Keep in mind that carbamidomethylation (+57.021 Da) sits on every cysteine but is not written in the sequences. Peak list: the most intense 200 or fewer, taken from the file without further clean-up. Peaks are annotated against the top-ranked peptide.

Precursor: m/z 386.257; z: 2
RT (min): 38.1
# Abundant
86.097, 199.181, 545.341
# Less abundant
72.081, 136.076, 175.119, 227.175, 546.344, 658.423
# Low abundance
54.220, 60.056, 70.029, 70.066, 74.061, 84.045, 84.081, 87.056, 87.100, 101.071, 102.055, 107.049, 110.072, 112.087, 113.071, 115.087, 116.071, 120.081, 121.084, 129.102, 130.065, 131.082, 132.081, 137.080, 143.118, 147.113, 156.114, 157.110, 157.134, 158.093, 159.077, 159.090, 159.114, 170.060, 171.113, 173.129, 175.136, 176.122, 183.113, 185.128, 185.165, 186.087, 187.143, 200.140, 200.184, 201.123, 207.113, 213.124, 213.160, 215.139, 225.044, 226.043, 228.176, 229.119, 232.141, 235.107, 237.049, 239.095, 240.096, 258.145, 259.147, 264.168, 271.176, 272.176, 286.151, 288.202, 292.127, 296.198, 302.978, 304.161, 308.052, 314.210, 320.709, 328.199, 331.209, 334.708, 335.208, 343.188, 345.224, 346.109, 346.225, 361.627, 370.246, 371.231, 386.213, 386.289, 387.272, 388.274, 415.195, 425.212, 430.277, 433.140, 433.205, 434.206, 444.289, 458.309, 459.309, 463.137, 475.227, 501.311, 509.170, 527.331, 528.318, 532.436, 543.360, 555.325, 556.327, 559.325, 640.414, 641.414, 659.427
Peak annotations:
mz,ion
175.119,y1 +R
288.202,y2 +L
458.309,y4 +AV
545.341,y5 +S
658.423,y6 +L
227.175,b2 +LL
314.210,b3 +S
157.110,y1-H2O
158.093,y1-NH3
271.176,y2-NH3
370.246,y3-NH3
527.331,y5-H2O
528.318,y5-NH3
264.168,y5-H2O++
640.414,y6-H2O
320.709,y6-H2O++
296.198,b3-H2O
199.181,a2
131.082,SA-CO internal
143.118,AV-CO internal
159.077,SA internal
171.113,AV internal
173.129,LS-CO internal
183.113,LS-H2O internal
185.165,VL-CO internal
201.123,LS internal
213.160,VL internal
258.145,SAV internal
371.231,LSAV internal
72.081,Imm-V
86.097,Imm-L/I
112.087,Imm-R-NH3
87.100,Imm-L/I 13C
176.122,y1 13C
200.184,a2 13C
259.147,SAV internal 13C
459.309,y4 13C
546.344,y5 13C
641.414,y6-H2O 13C
659.427,y6 13C
Candidates:
* LLSAVLR: probable
Mods: none | Chemical formula: C35H66N10O9 | Monoisotopic mass: 770.5014 Da | Matched intensity: 79% | Measured neutral mass: 770.499 Da | Order not shown by the fragments: A4-V5

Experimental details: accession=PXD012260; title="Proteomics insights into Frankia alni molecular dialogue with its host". In terms of species, the sample is from Frankia alni ACN14a. Sample conditions: strain: ACN14a. Cleavage enzyme: trypsin. The measurements were made on Q Exactive.